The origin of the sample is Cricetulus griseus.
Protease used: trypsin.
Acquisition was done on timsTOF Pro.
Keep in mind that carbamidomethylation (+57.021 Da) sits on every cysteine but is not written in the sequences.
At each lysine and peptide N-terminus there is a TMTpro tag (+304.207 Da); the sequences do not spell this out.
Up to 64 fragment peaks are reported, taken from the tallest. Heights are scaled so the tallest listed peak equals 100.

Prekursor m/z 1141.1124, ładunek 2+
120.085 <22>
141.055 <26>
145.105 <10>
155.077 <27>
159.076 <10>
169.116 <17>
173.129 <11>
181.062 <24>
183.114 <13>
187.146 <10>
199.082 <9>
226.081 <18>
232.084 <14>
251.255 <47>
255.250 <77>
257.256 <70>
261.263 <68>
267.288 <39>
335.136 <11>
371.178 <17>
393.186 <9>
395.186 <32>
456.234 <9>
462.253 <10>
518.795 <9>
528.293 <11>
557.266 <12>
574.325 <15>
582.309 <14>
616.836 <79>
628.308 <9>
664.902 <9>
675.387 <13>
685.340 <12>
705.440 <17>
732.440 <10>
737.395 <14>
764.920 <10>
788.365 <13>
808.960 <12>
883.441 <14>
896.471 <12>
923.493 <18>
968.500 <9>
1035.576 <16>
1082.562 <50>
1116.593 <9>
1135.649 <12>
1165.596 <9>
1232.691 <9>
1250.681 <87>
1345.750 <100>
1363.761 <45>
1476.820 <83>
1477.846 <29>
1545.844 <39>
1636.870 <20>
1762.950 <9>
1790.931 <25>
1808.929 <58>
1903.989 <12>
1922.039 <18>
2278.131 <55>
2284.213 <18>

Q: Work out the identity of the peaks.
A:
  574.325 y5
  1035.576 b6
  1250.681 b8
  1363.761 b9
  1476.820 b10
  1636.870 b11
  1808.929 b13
  1922.039 b14
  788.365 y7-NH3
  1345.750 b9-H2O
  1790.931 b13-H2O
  1903.989 b14-H2O

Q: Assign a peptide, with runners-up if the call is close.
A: IQFNDLQSLLCATLQNV
Probability: 0.99

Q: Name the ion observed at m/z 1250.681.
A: That peak, m/z 1250.681, is b8: the first 8 residues (IQFNDLQS), charge 1+.

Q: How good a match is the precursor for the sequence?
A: Theory gives m/z 1141.1127; the error is then -0.3 ppm.

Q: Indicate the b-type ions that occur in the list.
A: b6, b8, b9, b10, b11, b13 and b14.

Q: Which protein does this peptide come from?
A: Importin subunit beta-1 (H671_7g18578, A0A061HXH9), residues 1324 to 1340; it is shared, with other genes numbering 1.